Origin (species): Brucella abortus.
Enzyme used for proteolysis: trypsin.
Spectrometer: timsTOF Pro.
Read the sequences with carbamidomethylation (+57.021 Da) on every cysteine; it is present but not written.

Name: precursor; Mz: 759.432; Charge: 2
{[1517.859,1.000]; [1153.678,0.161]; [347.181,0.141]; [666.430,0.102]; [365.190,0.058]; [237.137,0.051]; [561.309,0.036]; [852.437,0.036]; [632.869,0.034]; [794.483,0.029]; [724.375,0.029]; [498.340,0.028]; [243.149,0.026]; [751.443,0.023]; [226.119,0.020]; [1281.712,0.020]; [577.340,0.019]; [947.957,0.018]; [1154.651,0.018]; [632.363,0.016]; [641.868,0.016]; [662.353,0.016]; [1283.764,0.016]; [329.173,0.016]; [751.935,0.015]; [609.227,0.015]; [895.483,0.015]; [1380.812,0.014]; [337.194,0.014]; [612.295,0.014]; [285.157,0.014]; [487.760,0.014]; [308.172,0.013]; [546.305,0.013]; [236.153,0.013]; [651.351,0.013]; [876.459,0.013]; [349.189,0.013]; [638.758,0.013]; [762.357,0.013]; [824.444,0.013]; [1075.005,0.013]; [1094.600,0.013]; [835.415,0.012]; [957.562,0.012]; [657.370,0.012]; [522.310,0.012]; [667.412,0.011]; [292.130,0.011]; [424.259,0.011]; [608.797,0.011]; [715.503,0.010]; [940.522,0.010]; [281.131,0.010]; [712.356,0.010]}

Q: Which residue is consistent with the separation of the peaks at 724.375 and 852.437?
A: Difference 128.062, in line with glutamine (Q) (residue mass 128.059).

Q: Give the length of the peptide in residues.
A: The peptide has 13 residues.

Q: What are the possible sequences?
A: HVQPVYQPAPIIR (confident)

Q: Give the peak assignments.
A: b2 (237.14) | a3 (337.19) | b3-H2O (347.18) | b3 (365.19) | internal VQPV (424.26) | y4 (498.34) | b5 (561.31) | y10(2+) (577.34) | y11-NH3(2+) (632.87) | y6 (666.43) | b6 (724.38) | y7 (794.48) | a7 (824.44) | b7-NH3 (835.42) | b7 (852.44) | y8-NH3 (940.52) | y8 (957.56) | y10 (1153.68) | y11 (1281.71) | y12 (1380.81) | precursor (1517.86)